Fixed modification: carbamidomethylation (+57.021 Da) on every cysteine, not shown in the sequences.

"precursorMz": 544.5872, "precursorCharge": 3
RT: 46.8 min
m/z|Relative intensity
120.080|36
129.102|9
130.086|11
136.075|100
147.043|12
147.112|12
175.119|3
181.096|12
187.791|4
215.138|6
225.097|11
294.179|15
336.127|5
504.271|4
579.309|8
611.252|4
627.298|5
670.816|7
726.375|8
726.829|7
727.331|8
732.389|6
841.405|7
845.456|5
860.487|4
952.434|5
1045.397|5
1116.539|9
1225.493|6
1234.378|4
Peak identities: 147.11 y1, 294.18 y2, 579.31 y5, 726.38 y6, 841.41 y7, 1116.54 y9, 627.30 y10 2+, 670.82 y11 2+, 1225.49 b10, 129.10 y1-H2O, 130.09 y1-NH3, 504.27 y4-H2O, 952.43 y8-NH3, 225.10 internal SH, 120.08 imm F, 136.08 imm Y
Best match: YQSHFQDFGDIFK
Estimated probability: 99%
PTMs: none; Formula: C77H102N18O22; Monoisotopic mass: 1630.7416 Da; Mass error: -1.1 ppm; Matched intensity: 75%; Bonds covered: 9 of 12; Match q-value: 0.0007; Protein match: Cohesin subunit scc-3 (scc-3, Q19555); Species: Caenorhabditis elegans; Observed mass: 1630.740 Da; Order not shown by the fragments: Y1-Q2, F5-Q6, G9-D10

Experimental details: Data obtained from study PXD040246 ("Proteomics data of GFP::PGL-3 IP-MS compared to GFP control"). The origin of the sample is Caenorhabditis elegans. Recorded for this sample: material: embryos; treatment: heat stress (26 °C); extract: GFP-Trap immunoprecipitation. Proteins were subjected to digestion with trypsin. MS/MS on Orbitrap Exploris 480, fragmentation by HCD.